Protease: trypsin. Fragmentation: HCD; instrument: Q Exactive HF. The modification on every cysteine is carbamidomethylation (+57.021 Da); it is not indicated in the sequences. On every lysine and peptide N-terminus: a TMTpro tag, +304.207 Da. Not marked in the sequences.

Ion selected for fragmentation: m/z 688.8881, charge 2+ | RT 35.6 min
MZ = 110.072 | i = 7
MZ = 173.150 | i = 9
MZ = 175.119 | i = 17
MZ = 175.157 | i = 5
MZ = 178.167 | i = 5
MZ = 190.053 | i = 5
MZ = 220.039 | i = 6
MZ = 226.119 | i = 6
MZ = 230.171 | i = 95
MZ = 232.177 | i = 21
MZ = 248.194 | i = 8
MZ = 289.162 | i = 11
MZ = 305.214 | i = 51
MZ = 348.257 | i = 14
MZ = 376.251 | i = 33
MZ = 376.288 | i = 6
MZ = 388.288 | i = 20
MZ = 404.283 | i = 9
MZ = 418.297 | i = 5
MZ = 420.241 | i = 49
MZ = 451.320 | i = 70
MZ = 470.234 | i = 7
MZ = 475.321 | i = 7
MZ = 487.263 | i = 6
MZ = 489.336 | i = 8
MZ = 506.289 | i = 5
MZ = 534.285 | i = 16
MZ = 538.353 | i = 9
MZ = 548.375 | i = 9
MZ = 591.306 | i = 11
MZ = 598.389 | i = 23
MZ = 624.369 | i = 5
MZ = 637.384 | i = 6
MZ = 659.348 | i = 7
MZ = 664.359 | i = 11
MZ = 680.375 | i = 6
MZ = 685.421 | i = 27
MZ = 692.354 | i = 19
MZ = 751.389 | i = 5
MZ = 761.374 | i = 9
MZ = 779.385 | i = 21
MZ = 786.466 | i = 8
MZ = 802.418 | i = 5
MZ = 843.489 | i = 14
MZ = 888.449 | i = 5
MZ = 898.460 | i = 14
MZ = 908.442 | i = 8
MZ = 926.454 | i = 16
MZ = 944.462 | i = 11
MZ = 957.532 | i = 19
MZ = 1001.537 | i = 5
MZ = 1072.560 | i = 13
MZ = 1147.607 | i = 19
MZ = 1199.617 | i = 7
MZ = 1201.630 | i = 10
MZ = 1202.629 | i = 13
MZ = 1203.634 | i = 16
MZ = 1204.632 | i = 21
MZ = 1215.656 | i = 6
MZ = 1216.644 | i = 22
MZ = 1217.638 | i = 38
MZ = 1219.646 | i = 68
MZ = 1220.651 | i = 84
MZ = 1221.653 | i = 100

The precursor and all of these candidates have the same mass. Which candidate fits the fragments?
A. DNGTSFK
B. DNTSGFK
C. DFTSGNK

(A)

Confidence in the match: secure
Peak labels: y1 = 451.320, y2 = 598.389, y3 = 685.421, y4 = 786.466, y5 = 843.489, y6 = 957.532, b1 = 420.241, b2 = 534.285, b3 = 591.306, b4 = 692.354, b5 = 779.385, b6 = 926.454, b5-H2O = 761.374, b6-H2O = 908.442, a2 = 506.289, a4 = 664.359, a5 = 751.389, a6 = 898.460, precursor-NH3++ = 680.375, tag ion = 305.214